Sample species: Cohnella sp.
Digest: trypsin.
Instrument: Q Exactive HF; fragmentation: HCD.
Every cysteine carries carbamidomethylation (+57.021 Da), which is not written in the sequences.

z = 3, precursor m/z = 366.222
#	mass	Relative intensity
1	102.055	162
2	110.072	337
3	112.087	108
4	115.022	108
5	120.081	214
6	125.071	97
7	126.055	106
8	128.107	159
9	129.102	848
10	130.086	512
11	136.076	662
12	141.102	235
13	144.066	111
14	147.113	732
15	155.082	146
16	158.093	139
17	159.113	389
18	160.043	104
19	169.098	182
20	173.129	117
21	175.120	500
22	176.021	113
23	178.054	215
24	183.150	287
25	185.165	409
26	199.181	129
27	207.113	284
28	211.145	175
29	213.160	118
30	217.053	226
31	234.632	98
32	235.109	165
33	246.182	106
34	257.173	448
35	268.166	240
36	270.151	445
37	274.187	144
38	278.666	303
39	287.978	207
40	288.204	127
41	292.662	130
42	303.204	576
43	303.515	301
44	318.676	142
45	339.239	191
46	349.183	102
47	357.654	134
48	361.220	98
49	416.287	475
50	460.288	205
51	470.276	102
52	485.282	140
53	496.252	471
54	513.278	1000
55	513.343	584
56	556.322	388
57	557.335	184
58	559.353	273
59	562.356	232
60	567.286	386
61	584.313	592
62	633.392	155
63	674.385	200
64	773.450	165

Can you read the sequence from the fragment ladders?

Precursor m/z = 366.222, charge = 3+, neutral mass = 1095.644 Da.

y-ion series, C-terminus onward, starting at 19.018 (water plus a proton):
y1 147.113: +128.095 = K
y2 246.182: +99.069 = V
y3 303.204: +57.022 = G
y4 416.287: +113.083 = L/I
y5 513.343: +97.056 = P
Taking the last y ion from MH+ leaves 583.31 = a stretch that the mass alone does not identify

b series, read from the N-terminus, starting from a proton (1.007):
b(n) 513.278: +512.271 = a stretch that the mass alone does not identify
b(n) 584.313: +71.035 = A

Combined: <gap 512.271>APLGVK. These steps give only the mass of each gap. L is written for L/I.

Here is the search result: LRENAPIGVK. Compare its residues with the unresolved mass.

LREN weighs 512.271, for the gap of 512.271.
Its calculated mass is 1095.640 Da, and the precursor gives 1095.644.

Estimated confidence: very strong, 99%
Fragment ions: 102.06 is imm. E; 112.09 is imm. R-NH3; 129.10 is y1-H2O; 130.09 is y1-NH3; 147.11 is y1; 246.18 is y2; 257.17 is y5²⁺; 268.17 is internal-PIG; 292.66 is b5²⁺; 303.20 is y3; 416.29 is y4; 485.28 is a4; 496.25 is b4-NH3; 513.28 is b4; 513.34 is y5; 556.32 is a5; 567.29 is b5-NH3; 584.31 is b5